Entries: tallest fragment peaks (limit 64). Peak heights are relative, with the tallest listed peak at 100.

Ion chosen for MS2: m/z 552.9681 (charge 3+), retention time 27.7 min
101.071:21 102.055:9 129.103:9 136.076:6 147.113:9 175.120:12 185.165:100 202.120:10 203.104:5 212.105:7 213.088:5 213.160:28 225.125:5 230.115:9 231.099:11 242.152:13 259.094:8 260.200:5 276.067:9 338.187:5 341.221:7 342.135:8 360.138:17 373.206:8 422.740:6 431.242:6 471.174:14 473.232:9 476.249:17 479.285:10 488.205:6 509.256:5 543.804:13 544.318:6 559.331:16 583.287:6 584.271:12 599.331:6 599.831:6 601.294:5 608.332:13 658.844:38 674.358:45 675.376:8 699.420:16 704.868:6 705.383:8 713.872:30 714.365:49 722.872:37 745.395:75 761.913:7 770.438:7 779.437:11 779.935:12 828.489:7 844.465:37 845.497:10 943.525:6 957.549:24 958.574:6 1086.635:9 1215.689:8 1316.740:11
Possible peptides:
1) VLQTEELVAN[+0.9840]KQQR, very strong, 99%
Mods: deamidation on N10
Theoretical neutral mass: 1655.8842 Da
Precursor mass error: -1.1 ppm
Intensity explained: 69%
From protein: Semenogelin-1 (SEMG1, P04279)
Protein's organism: Homo sapiens
Measured neutral mass: 1655.882 Da
What each peak is: imm(Q) at 101.071 | imm(E) at 102.055 | y1 at 175.120 | a2 at 185.165 | internal-QT-CO at 202.120 | internal-TE-CO at 203.104 | internal-QT-H2O at 212.105 | internal-TE-H2O at 213.088 | b2 at 213.160 | internal-QT at 230.115 | internal-TE at 231.099 | internal-LQ at 242.152 | internal-EE at 259.094 | b3 at 341.221 | y6++ at 373.206 | y7++ at 422.740 | y3 at 431.242 | y8++ at 479.285 | y9++ at 543.804 | y4 at 559.331 | y10++ at 608.332 | y11++ at 658.844 | y5 at 674.358 | y12-H2O++ at 713.872 | y12-NH3++ at 714.365 | y12++ at 722.872 | y6 at 745.395 | y7 at 844.465 | y8 at 957.549

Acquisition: The specimen is from Homo sapiens. Fragmentation technique: HCD.